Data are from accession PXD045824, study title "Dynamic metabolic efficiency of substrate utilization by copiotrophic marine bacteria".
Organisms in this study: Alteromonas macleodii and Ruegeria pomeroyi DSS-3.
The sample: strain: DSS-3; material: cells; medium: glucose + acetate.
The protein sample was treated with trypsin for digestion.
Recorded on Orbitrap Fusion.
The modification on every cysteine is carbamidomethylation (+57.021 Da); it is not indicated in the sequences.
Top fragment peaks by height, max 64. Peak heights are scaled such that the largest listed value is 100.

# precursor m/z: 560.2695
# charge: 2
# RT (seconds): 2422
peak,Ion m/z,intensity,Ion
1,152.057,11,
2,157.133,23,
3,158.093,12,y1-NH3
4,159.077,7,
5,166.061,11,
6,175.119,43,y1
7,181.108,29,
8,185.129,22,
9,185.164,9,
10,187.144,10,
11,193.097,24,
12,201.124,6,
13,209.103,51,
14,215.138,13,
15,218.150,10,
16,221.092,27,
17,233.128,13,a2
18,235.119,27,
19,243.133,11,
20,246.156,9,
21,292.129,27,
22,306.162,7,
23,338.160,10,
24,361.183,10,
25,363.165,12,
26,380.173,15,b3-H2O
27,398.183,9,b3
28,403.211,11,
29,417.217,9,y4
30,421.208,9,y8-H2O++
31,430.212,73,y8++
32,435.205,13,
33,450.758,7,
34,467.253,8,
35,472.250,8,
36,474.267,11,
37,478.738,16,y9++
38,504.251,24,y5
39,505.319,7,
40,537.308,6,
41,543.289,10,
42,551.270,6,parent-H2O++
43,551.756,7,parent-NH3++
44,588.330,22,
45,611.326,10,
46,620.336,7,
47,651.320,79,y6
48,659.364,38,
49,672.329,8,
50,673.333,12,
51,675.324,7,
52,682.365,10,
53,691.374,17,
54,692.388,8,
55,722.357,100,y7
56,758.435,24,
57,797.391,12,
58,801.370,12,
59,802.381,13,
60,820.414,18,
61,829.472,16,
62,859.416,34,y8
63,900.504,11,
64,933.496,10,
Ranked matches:
1. YPHAFSGGQR [near certain, 99%]
Mass error: -1.2 ppm; Share of listed intensity explained: 39%; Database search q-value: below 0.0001; From protein: ABC transporter (SPO0561, V5UZC4); Neutral mass: 1118.524 Da; Residues the ladder does not order: G7-Q9
Likely also present: GYAAVAGKPMR (2+, m/z 560.80): b2 221.09, b3 292.13, b4 363.17, y3 403.21, y5 588.33, y6 659.36, y7 758.44, y8 829.47, y9 900.50